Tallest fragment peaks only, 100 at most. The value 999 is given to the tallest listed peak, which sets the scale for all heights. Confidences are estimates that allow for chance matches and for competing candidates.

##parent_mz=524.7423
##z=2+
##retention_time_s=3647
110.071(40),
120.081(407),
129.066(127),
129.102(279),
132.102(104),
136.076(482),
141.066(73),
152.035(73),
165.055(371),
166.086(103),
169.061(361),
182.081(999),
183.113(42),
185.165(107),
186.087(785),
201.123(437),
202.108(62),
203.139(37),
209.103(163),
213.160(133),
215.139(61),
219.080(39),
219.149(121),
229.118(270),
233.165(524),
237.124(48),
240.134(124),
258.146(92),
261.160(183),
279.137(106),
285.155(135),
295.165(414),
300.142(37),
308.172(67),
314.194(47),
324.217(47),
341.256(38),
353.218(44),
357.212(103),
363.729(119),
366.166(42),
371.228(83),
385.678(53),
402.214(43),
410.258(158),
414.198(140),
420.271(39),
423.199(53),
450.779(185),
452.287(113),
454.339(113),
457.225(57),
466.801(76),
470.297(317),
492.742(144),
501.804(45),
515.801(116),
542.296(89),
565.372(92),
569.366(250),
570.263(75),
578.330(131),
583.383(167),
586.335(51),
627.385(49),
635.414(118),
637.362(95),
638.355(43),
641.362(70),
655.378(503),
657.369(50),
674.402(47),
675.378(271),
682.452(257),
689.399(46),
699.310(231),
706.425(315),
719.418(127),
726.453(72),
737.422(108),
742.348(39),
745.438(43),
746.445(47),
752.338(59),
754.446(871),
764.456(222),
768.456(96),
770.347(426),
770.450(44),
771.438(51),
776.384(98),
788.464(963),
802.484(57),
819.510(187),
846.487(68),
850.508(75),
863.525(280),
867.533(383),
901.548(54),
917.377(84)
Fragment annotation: y(1) 132.102, y(2) 279.137, b(2) 209.103, b(3) 308.172, b(4) 423.199, b(5) 570.263, b(6) 699.310, b(7) 770.347, b(7)^2+ 385.678, b(8) 917.377, y(2)-CH4SO 215.139, y(7)-CH4SO 776.384, b(7)-H2O 752.338, a(7) 742.348, precursor-CH4SO^2+ 492.742, Imm-H 110.071, Imm-F 120.081
Putative peptide: AHVDFEAM(+15.99)L (90%)
PTMs: oxidation on M8
Formula: C46H69N11O15S
Monoisotopic mass: 1047.4695 Da
Precursor mass error: +0.5 ppm
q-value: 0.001
Protein: Splicing factor YJU2 (YJU2, Q9BW85)
Protein's organism: Homo sapiens
Precursor neutral mass: 1047.470 Da
Residues the ladder does not order: A1-H2
Likely also present: FIISRTQAL, 2+, precursor 524.81. Ions: y(2) 203.139, b(2) 261.160, y(6) 675.378, y(7) 788.464, b(7) 846.487, y(8) 901.548

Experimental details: Sample: Homo sapiens. Experimental condition: extract: HLA-I bound peptides (immunoprecipitation). Was there a digestion step? No, the peptides were measured without protease treatment. Instrument: Orbitrap Fusion Lumos, HCD.